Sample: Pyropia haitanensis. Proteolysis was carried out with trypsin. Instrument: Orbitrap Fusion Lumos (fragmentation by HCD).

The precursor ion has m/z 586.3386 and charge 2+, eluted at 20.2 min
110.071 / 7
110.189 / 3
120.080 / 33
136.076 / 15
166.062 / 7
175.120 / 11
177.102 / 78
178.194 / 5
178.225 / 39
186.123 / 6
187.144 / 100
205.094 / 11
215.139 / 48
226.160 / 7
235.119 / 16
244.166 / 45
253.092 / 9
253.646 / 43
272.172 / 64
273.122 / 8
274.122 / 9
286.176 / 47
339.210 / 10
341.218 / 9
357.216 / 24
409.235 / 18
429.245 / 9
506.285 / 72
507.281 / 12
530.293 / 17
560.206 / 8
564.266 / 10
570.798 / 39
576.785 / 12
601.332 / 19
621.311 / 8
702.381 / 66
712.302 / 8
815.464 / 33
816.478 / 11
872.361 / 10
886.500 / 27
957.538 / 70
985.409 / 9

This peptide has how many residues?
Its length is 12 residues.

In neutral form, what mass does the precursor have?
1170.663 Da, i.e. (m/z − 1.00728) × 2.

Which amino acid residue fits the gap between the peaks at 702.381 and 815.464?
With a residue mass of 113.084, leucine or isoleucine (L/I) matches the gap of 113.083.

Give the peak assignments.
244.166 (y2), 429.245 (y4), 530.293 (y5), 601.332 (y6), 702.381 (y7), 815.464 (y8), 886.500 (y9), 957.538 (y10), 215.139 (b2), 286.176 (b3), 357.216 (b4), 187.144 (a2)

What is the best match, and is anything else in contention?
TLAAITATGQPK, probability 99%

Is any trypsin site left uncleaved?
No, none.